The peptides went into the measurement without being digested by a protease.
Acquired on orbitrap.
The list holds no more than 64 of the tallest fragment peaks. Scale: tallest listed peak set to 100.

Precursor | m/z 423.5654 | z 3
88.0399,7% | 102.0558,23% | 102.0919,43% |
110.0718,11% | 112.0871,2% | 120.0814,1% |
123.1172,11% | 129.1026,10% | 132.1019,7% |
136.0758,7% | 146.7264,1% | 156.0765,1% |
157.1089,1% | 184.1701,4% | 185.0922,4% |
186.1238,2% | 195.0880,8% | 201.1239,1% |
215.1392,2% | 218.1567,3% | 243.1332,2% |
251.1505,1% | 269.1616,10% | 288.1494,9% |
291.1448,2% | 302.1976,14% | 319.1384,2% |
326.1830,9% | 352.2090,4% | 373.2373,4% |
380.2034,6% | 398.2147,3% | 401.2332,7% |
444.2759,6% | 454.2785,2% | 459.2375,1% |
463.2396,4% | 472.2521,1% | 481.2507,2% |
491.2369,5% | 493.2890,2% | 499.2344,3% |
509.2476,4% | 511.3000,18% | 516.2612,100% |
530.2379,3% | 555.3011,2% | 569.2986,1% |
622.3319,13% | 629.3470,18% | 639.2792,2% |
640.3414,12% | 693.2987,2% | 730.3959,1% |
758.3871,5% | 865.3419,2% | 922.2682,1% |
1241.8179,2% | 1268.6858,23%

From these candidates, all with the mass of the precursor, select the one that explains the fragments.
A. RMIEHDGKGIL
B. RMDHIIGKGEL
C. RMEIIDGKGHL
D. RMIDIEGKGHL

The peptide is RMIDIEGKGHL (D).

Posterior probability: 99%
Assignments: 516.26 b4, 1268.69 parent, 102.06 immonium E, 511.30 y5, 629.35 b5, 622.33 y6-H2O, 640.34 y6, 110.07 immonium H, 269.16 y2, 288.15 b2, 326.18 y3, 195.09 GH internal, 401.23 b3, 88.04 immonium D, 132.10 y1, 380.20 GKGH internal, 758.39 b6, 373.24 a3, 499.23 b4-NH3, 454.28 y4, 243.13 IE internal, 215.14 IE-CO internal, 186.12 GK internal, 112.09 immonium R-NH3, 201.12 b3²⁺, 730.40 a6, 472.25 b8²⁺, 251.15 y2-H2O, 569.30 b10²⁺